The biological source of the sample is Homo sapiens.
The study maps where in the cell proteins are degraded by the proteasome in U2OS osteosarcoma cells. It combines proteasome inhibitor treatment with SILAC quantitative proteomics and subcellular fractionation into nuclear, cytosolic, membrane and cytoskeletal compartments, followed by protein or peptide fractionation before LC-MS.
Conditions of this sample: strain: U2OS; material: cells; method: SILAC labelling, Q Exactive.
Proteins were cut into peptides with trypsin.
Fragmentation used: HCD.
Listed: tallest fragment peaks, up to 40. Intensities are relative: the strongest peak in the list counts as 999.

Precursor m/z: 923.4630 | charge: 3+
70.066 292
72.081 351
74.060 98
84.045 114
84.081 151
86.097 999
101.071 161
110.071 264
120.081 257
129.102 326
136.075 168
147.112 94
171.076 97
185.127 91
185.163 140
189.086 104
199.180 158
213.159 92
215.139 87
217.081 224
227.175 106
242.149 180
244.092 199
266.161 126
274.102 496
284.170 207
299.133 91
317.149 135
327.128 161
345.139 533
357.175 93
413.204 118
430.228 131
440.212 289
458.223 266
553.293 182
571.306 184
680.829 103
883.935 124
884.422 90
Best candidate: TDGALLVNAMFFKPHWDEKFHHK
Assignment confidence: fairly high
Mods: none
Elemental formula: C130H186N34O32S
Precursor error: -0.8 ppm
Intensity explained: 87%
Bond coverage: 8 of 22
Protein match: Serpin H1 (SERPINH1, P50454)
Protein positions: 195-217
Residues whose order the peaks leave open: T1-D2, V7-K13, P14-H21
Matched peaks: 70.066: P immonium, 72.081: V immonium, 74.060: y1(2+), 84.045: E-18 immonium, 84.081: K-17 immonium, 86.097: L/I immonium, 110.071: H immonium, 120.081: F immonium, 129.102: y1-18, 147.112: y1, 185.127: int. AL, 185.163: int. LV-28, 189.086: a2, 199.180: int. LL-28, 213.159: int. LV, 217.081: b2, 227.175: int. LL, 242.149: int. GAL, 244.092: int. DGA, 266.161: y2-18, 274.102: b3, 284.170: y2, 327.128: b4-18, 345.139: b4, 357.175: int. DGAL, 430.228: a5, 440.212: b5-18, 458.223: b5, 553.293: b6-18, 571.306: b6, 680.829: y10(2+)